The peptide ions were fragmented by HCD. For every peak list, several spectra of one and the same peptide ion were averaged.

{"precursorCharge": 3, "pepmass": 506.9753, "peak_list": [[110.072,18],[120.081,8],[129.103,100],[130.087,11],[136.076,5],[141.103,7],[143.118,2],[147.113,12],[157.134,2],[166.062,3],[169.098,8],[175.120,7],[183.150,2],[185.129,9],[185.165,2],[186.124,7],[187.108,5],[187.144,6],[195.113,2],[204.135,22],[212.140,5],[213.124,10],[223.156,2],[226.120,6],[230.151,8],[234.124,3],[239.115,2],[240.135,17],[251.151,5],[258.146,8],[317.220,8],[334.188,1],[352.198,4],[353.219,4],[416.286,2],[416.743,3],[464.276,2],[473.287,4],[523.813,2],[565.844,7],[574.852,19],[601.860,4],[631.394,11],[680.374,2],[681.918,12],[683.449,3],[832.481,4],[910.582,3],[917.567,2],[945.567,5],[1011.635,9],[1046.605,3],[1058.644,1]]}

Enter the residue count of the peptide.
The peptide has 14 residues.

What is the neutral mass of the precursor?
Using (m/z − 1.00728) × 3, the mass is 1517.904 Da.

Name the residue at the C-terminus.
Residue: lysine (K).

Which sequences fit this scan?
[Carbamidomethyl]-VTIHTARPGIVIGK
Reliability: 0.99

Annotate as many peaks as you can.
129.10 a1, 204.14 y2, 574.85 y11^2, 110.07 Imm-H, 240.14 b2-H2O, 681.92 y13^2, 147.11 y1, 631.39 y12^2, 130.09 y1-NH3, 1011.64 y10, 258.15 b2, 317.22 y3, 230.15 a2, 186.12 y2-H2O, 565.84 y11-H2O^2, 251.15 internal IH, 187.11 y2-NH3, 353.22 b3-H2O, 601.86 b11^2, 352.20 internal TIH, 683.45 y7, 910.58 y9, 416.29 y4, 239.12 internal HT, 223.16 internal IH-CO, 680.37 b6, 334.19 internal TIH-H2O

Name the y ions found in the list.
y1, y2, y3, y4, y7, y9, y10, y11, y12 and y13.